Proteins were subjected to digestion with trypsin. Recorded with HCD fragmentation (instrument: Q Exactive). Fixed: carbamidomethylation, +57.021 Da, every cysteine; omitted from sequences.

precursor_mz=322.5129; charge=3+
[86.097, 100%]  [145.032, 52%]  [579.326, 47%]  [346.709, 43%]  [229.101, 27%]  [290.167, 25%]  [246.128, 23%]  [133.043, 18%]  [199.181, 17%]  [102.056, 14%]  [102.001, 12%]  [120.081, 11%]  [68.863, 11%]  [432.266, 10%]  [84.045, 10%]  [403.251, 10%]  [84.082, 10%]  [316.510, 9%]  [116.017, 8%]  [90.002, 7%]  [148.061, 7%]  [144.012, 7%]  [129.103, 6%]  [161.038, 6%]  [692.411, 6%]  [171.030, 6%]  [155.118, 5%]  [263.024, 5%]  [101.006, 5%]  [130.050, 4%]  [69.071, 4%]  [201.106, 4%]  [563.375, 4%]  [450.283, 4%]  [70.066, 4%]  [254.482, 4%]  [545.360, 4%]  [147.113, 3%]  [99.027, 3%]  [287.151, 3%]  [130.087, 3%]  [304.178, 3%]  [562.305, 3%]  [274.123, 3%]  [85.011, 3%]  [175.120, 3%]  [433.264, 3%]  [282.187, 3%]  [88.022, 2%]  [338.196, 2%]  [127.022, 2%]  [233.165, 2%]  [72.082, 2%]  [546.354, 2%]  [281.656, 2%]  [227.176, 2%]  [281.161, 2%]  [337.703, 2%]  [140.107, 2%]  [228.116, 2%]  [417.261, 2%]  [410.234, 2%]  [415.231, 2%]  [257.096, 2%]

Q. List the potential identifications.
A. CLIFRKE [99%]

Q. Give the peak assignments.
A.
148.06 → y1
579.33 → y4
290.17 → y4^2
692.41 → y5
346.71 → y5^2
403.25 → y6^2
274.12 → b2
130.05 → y1-H2O
415.23 → y3-NH3
562.31 → y4-NH3
281.16 → y4-H2O^2
281.66 → y4-NH3^2
337.70 → y5-H2O^2
338.20 → y5-NH3^2
133.04 → a1
246.13 → a2
316.51 → prec-H2O^3
199.18 → int. LI-CO
227.18 → int. LI
304.18 → int. FR
417.26 → int. IFR
545.36 → int. IFRK
84.05 → imm(E-H2O)
84.08 → imm(K-NH3)
86.10 → imm(L/I)
102.06 → imm(E)
120.08 → imm(F)

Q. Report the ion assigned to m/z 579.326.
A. The peak at m/z 579.326 is the ion y4, which here means the last 4 residues (FRKE), charge 1+.

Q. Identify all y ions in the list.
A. y1, y4, y5 and y6.

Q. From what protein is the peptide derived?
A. Methyltransferase-like 26 (Mettl26, Q9DCS2), residues 198 to 204.